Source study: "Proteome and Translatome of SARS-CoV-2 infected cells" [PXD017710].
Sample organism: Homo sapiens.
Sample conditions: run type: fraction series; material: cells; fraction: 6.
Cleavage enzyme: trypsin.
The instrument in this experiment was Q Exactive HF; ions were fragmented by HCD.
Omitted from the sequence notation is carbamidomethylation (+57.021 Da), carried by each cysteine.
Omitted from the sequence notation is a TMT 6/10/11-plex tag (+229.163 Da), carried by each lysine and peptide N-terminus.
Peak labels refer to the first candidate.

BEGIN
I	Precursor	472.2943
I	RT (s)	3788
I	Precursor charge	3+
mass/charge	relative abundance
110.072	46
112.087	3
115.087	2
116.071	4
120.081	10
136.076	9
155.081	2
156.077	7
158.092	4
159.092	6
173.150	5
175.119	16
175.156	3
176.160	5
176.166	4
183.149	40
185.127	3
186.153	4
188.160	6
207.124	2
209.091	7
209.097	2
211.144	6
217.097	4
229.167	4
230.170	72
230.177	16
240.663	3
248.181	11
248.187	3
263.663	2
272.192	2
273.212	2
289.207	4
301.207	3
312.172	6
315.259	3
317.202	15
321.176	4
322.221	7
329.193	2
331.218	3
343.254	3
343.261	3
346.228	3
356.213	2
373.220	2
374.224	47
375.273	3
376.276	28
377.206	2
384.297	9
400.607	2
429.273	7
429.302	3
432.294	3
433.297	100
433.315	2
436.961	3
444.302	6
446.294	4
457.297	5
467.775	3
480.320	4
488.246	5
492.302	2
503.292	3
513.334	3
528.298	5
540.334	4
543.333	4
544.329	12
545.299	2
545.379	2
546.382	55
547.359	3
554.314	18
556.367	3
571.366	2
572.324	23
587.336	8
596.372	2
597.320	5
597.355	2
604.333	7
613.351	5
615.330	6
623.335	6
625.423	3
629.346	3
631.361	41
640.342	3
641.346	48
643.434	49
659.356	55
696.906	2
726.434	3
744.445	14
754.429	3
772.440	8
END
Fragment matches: 376.28 = y1 +K; 433.30 = y2 +G; 546.38 = y3 +L; 643.43 = y4 +P; 322.22 = y4(2+); 317.20 = b1 +S; 374.22 = b2 +G; 572.32 = b4 +PT; 659.36 = b5 +S; 772.44 = b6 +L; 625.42 = y4-18; 356.21 = b2-18; 554.31 = b4-18; 641.35 = b5-18; 754.43 = b6-18; 289.21 = a1; 346.23 = a2; 544.33 = a4; 631.36 = a5; 744.45 = a6; 155.08 = internal-GP; 183.15 = internal-LP-28; 211.14 = internal-LP; 230.17 = whole tag
ID: SGPTSLPLGK - 99%
PTMs: only the fixed ones
Calculated monoisotopic mass: 1413.8597 Da
Matched intensity: 64%
Precursor neutral mass: 1413.861 Da
Residues whose order the peaks leave open: P3-T4